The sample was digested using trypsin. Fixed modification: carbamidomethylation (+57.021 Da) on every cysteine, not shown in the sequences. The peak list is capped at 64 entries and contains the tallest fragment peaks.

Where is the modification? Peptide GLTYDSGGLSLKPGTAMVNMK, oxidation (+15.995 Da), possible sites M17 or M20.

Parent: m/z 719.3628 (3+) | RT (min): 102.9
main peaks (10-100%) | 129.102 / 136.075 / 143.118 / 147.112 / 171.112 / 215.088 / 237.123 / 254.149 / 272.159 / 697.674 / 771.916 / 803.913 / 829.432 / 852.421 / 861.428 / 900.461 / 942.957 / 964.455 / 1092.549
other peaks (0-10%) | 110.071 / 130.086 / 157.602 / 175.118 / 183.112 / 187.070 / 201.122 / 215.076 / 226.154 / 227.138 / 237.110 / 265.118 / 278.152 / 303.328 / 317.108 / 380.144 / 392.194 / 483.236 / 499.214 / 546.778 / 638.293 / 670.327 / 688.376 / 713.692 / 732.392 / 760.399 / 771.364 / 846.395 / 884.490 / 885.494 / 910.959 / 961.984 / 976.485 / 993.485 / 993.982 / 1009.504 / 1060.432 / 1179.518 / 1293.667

Result: site M17, GLTYDSGGLSLKPGTAM[+15.9949]VNMK. ion(s): y2+ at 278.152 and y3+ at 392.194 | fits: M17 | does not fit: M20.

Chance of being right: 98%
Explained peaks: 129.102: y1-H2O+, 130.086: y1-NH3+, 136.075: imm Y, 143.118: a2+, 147.112: y1+, 171.112: b2+, 183.112: int(LS-H2O), 201.122: int(LS), 226.154: int(KP), 237.123: int(TY-CO), 254.149: b3-H2O+, 265.118: int(TY), 272.159: b3+, 278.152: y2+, 317.108: int(DSGG), 380.144: int(TYD), 392.194: y3+, 546.778: y10++, 638.293: y5+, 760.399: y15++, 771.916: y16-CH4SO++, 803.913: y16++, 829.432: y17-CH4SO++, 846.395: b9-H2O+, 852.421: y17-H2O++, 861.428: y17++, 900.461: y9-CH4SO+, 910.959: y18-CH4SO++, 942.957: y18++, 964.455: y9+, 993.485: y19++, 993.982: y19++ iso1, 1092.549: y10+